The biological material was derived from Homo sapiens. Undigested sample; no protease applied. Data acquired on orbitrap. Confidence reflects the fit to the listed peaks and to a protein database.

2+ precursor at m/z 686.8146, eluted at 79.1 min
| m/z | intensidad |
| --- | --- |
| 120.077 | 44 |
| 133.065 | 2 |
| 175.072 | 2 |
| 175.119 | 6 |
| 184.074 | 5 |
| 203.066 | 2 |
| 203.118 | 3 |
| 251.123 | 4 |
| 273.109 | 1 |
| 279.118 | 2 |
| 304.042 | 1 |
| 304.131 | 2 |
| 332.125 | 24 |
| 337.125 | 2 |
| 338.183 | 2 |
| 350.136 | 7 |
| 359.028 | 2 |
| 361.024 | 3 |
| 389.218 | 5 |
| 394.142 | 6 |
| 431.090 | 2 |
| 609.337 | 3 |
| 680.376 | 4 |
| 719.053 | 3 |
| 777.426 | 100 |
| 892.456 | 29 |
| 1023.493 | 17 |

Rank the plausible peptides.
DSFMDPASALYR
Est. probability: 99%
Runners-up: none found

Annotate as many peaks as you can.
175.072 is a2, 175.119 is y1, 203.066 is b2, 251.123 is int(FM-CO), 279.118 is int(FM), 332.125 is b3-H2O, 338.183 is y2, 350.136 is b3, 389.218 is y7 2+, 394.142 is int(FMD), 609.337 is y5, 680.376 is y6, 777.426 is y7, 892.456 is y8, 1023.493 is y9